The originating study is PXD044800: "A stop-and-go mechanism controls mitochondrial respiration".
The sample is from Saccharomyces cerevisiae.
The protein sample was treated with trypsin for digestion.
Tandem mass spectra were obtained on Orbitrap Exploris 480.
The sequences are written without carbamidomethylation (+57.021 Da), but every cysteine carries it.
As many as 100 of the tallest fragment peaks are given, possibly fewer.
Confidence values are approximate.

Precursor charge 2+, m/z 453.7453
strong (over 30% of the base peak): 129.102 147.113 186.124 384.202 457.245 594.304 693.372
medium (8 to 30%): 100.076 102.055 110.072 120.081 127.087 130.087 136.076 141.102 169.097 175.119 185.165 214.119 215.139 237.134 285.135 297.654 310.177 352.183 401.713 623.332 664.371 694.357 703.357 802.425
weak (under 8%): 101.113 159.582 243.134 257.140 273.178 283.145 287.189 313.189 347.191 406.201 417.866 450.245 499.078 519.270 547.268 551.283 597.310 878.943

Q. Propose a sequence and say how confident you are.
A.
1. NVVHFYK | 0.95

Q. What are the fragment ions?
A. 110.072 (imm H), 120.081 (imm F), 129.102 (y1-18), 130.087 (y1-17), 136.076 (imm Y), 147.113 (y1), 186.124 (a2), 214.119 (b2), 237.134 (internal VH), 257.140 (internal HF-28), 285.135 (internal HF), 297.654 (y4^2+), 310.177 (y2), 313.189 (b3), 347.191 (y5^2+), 384.202 (internal VHF), 450.245 (b4), 457.245 (y3), 547.268 (internal VHFY), 594.304 (y4), 597.310 (b5), 693.372 (y5)

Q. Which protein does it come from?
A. ATP synthase subunit f, mitochondrial (ATP17, Q06405), residues 32 to 38.